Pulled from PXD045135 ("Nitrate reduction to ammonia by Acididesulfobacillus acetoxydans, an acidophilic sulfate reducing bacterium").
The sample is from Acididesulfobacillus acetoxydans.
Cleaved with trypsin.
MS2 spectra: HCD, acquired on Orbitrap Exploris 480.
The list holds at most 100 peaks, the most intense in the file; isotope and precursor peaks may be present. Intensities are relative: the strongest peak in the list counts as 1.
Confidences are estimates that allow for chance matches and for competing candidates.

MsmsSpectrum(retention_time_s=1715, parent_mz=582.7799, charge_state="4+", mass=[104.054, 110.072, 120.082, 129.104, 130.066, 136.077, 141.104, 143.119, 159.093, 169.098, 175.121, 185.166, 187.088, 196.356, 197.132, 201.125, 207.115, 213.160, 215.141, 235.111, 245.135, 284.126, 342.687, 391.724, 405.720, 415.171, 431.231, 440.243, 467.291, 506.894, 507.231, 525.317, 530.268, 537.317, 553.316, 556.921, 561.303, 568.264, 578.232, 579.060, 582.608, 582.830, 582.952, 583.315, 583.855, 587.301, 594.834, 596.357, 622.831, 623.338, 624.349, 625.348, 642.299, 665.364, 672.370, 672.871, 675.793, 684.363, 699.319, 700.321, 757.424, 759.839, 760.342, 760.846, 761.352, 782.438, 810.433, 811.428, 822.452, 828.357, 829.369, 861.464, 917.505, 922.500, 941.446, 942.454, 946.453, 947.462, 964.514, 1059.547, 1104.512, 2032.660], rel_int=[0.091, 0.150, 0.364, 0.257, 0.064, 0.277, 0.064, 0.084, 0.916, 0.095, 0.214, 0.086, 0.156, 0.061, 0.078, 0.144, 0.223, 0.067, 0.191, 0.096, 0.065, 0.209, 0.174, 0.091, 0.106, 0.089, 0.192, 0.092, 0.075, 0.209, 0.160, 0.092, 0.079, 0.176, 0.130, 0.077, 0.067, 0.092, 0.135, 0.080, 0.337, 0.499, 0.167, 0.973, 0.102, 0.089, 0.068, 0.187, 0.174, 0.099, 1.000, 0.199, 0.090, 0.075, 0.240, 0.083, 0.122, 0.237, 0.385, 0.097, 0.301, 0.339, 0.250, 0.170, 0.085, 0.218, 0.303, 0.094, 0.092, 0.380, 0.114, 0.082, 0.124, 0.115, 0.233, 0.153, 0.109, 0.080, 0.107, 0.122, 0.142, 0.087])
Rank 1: ERPGLAWPADMYLEGSDQHR
Estimated confidence: secure, 99%
Next best: nothing close
Formula: C101H150N30O32S | Calculated monoisotopic mass: 2327.0753 Da | Cleavages seen: 11 of 19 | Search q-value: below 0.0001 | Species: Acididesulfobacillus acetoxydans | Measured neutral mass: 2327.090 Da | Order taken from the database: E1-L5, P8-A9, D10-M11, S16-D17, Q18-H19
Assignments: 104.054 = M immonium, 110.072 = H immonium, 136.077 = Y immonium, 141.104 = int PA-CO, 159.093 = W immonium, 169.098 = int PA, 175.121 = y1, 284.126 = int PAD, 405.720 = b7²⁺, 440.243 = y3, 506.894 = y13³⁺, 507.231 = y13³⁺ M+1, 525.317 = a5, 553.316 = b5, 578.232 = int PADMY, 596.357 = a6, 624.349 = b6, 625.348 = b6 M+1, 642.299 = y5, 675.793 = y11²⁺, 699.319 = y6, 700.321 = y6 M+1, 759.839 = y13²⁺, 760.342 = y13²⁺ M+1, 760.846 = y13²⁺ M+2, 761.352 = y13²⁺ M+3, 782.438 = a7, 810.433 = b7, 828.357 = y7, 941.446 = y8, 942.454 = y8 M+1, 1104.512 = y9
Likely also present: AYGLVGKIDFPGAHFR (3+, m/z 583.32): 235.111 = b2, 561.303 = b6, 684.363 = y6, 946.453 = y8, 1059.547 = y9